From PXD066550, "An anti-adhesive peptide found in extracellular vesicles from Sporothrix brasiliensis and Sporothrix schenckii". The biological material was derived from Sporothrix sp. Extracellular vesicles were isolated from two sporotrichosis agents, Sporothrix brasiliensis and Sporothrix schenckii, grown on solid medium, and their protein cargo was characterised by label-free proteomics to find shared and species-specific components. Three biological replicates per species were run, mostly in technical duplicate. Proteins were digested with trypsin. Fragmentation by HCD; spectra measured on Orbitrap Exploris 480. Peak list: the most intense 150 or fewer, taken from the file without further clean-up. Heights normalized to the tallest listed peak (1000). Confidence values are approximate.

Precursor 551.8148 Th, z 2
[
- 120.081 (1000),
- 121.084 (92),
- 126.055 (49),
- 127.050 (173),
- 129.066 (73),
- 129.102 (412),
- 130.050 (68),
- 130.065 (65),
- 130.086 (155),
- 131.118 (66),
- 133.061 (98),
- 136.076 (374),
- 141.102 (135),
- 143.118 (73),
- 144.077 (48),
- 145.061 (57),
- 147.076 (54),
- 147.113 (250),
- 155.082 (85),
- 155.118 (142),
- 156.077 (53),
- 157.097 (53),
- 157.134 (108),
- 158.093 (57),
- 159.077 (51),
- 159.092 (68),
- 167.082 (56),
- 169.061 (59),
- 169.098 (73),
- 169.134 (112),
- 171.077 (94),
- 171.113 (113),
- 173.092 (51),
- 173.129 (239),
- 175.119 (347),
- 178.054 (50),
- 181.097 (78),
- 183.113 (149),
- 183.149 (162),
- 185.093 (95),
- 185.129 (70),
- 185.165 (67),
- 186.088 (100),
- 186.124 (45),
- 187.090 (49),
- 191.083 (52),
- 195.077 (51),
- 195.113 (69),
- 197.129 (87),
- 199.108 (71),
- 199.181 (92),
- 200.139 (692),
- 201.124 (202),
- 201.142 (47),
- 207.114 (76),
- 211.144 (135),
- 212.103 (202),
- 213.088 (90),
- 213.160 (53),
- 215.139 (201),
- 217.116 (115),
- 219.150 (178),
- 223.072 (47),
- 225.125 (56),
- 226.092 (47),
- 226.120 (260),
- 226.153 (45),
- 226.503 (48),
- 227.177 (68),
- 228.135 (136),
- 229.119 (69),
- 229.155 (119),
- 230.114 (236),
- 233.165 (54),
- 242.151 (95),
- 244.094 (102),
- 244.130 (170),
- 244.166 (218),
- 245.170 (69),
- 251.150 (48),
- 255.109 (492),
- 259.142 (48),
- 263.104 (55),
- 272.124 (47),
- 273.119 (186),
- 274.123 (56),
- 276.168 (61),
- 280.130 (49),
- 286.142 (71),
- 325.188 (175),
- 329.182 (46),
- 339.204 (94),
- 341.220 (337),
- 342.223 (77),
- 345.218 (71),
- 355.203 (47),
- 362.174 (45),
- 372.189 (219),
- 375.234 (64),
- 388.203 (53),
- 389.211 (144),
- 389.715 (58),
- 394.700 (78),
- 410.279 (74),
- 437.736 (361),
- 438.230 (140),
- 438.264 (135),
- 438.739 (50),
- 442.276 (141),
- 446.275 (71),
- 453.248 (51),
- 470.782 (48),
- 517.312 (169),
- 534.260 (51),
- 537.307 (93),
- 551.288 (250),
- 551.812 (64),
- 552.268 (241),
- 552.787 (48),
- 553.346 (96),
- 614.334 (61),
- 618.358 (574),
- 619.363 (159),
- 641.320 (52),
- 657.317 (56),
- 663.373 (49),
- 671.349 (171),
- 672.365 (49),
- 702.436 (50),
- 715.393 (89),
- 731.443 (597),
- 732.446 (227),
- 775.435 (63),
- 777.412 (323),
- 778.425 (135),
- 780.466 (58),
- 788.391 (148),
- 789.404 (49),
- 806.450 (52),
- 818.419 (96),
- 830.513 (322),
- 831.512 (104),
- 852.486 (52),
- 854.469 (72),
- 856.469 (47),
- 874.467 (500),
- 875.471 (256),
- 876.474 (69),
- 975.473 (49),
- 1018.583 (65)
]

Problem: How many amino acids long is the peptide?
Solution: It contains 10 residues.

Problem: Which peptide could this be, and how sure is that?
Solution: {"(+43.01)-TQVLTAAVTR": "probable, 90%"}

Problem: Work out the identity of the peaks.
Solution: 145.061 b1+, 158.093 y1-NH3+, 175.119 y1+, 226.120 int(TAA-H2O), 242.151 int(AAV), 244.130 int(TAA), 255.109 b2-H2O+, 259.142 y2-NH3+, 273.119 b2+, 274.123 b2+ isotope, 276.168 y2+, 341.220 int(QVL), 342.223 int(QVL) isotope, 372.189 b3+, 375.234 y3+, 446.275 y4+, 470.782 y9-H2O++, 517.312 y5+, 551.812 parent++, 618.358 y6+, 619.363 y6+ isotope, 731.443 y7+, 732.446 y7+ isotope, 830.513 y8+, 831.512 y8+ isotope

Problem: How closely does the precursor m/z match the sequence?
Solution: The theoretical m/z is 551.8144, which gives an error of +0.7 ppm.

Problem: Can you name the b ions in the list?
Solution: b1, b2 and b3.

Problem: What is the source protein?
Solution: Eukaryotic translation initiation factor 3 subunit E (INT6, A0ABP0B3U7, Sporothrix eucalyptigena), residues 430 to 439; it is shared, with other genes numbering 1.

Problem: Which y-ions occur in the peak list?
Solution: y1, y2, y3, y4, y5, y6, y7 and y8.